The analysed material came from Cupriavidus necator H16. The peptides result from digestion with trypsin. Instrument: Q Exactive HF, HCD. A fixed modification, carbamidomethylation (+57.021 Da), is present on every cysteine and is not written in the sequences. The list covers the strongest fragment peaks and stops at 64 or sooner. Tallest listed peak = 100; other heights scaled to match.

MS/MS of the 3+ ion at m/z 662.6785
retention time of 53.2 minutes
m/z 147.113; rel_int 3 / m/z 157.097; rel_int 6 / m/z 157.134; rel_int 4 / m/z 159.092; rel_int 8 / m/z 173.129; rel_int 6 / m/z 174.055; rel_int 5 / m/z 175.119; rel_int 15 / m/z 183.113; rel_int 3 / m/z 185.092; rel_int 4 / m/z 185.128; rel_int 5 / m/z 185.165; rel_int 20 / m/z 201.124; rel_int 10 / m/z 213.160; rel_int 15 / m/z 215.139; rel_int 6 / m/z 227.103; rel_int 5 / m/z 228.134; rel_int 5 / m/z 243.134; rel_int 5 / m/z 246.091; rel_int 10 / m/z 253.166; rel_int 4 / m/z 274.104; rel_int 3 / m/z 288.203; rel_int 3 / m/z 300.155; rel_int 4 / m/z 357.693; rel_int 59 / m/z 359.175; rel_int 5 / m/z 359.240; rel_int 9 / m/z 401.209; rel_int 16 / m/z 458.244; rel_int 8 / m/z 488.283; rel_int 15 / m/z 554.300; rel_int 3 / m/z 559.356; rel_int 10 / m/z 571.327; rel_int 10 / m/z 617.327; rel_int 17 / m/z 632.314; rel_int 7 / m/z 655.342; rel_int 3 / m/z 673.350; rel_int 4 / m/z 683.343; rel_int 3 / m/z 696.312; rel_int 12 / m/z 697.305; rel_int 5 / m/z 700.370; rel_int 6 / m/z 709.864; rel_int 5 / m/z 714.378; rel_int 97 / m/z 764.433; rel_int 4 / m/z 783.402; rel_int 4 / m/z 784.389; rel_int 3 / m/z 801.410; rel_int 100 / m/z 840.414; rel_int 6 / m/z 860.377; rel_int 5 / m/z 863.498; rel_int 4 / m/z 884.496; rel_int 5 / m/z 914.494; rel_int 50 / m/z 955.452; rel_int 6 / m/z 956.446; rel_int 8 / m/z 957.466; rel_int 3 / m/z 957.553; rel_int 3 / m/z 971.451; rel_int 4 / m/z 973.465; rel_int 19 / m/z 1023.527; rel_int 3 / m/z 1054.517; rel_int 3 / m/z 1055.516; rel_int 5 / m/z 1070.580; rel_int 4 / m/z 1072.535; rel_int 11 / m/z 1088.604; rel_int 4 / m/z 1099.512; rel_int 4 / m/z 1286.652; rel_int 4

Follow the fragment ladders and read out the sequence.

The precursor at m/z 662.6785, charge 3+, has a neutral mass of 1985.014 Da.

y ladder from the C-terminus, baseline water + proton = 19.018:
y1 175.119: +156.101 = R
y2 288.203: +113.084 = L/I
y3 359.240: +71.037 = A
y4 488.283: +129.043 = E
y5 617.327: +129.044 = E
y6 714.378: +97.051 = P
y8 914.494: +200.116 = a mass that would fit L/I + S, or T + V
y? 1070.580: +156.086 = a mass that would fit R, or G + V
y? 1286.652: +216.072 = a mass that would fit D + T, or E + S
MH+ exceeds the last y ion by 699.37, corresponding to a stretch of undetermined residues

b ladder, read from the N-terminal end, beginning with a proton (1.007):
b2 213.160: +212.153 = a mass that would fit L/I + V
b4 458.244: +245.084 = a mass that would fit M + N
b5 571.327: +113.083 = L/I
b6 700.370: +129.043 = E
b7 801.410: +101.040 = T
b9 973.465: +172.055 = a mass that would fit D + G
b10 1072.535: +99.070 = V

Joining the ladders at b 801.410 and y 1070.580: 115.04 = D
Joining the ladders at b 973.465 and y 1070.580: 57.02 = G

These singly charged ions give only part of the sequence: <gap 212.153><gap 245.084>LETDGV<gap 200.116>PEEALR. L = Leu or Ile.

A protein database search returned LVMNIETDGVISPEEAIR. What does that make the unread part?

212.153: LV, 212.152 by calculation
245.084: MN, 245.083 by calculation
200.116: IS, 200.116 by calculation
Whole peptide: calculated 1985.014 Da, measured 1985.014.

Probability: 99%
Matched peaks: 157.097: internal GV; 157.134: internal AI-CO; 173.129: internal IS-CO; 175.119: y1; 183.113: internal IS-H2O; 185.092: internal SP; 185.128: internal AI; 185.165: a2; 201.124: internal IS; 213.160: b2; 215.139: internal IE-CO; 227.103: internal PE; 228.134: internal NI; 243.134: internal IE; 246.091: internal MN; 274.104: internal TDG; 288.203: y2; 357.693: y6 2+; 359.175: internal MNI; 359.240: y3; 401.209: y7 2+; 458.244: b4; 488.283: y4; 554.300: b5-NH3; 571.327: b5; 617.327: y5; 683.343: b6-NH3; 700.370: b6; 714.378: y6; 783.402: b7-H2O; 784.389: b7-NH3; 801.410: b7; 914.494: y8; 955.452: b9-H2O; 956.446: b9-NH3; 973.465: b9; 1054.517: b10-H2O; 1055.516: b10-NH3; 1070.580: y10; 1072.535: b10; 1286.652: y12